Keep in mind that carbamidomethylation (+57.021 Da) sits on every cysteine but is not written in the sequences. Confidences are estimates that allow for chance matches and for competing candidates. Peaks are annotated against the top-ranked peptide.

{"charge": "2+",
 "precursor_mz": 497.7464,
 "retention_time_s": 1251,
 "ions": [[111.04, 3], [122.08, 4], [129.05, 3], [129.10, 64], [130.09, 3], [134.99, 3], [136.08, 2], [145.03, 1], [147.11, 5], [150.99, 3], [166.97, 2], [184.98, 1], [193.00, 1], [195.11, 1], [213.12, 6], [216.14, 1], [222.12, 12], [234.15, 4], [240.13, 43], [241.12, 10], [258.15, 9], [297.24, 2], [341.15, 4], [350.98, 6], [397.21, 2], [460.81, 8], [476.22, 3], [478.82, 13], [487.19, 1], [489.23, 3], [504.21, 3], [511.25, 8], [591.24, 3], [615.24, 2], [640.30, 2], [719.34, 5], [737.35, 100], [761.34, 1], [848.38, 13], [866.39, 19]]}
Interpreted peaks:
- y1+ +K, 147.11
- y2+ +S, 234.15
- y3+ +Y, 397.21
- y4+ +N, 511.25
- y5+ +E, 640.30
- y6+ +P, 737.35
- y7+ +E, 866.39
- b2+ +KE, 258.15
- b6+, 761.34
- b7+ +S, 848.38
- y1-H2O+, 129.10
- y1-NH3+, 130.09
- y2-H2O+, 216.14
- y6-H2O+, 719.34
- b2-H2O+, 240.13
- b2-NH3+, 241.12
- prec-NH3++, 489.23
- PEN internal, 341.15
- PENY internal, 504.21
- PENYS internal, 591.24
- imm Y, 136.08
Peptide: KEPENYSK - 99%
Chemical formula: C43H67N11O16
Calculated mass: 993.4767 Da
Precursor error: +1.5 ppm
Neutral mass: 993.478 Da
Residues the ladder does not order: none

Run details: The sample was taken from Homo sapiens. Fragmentation used: HCD.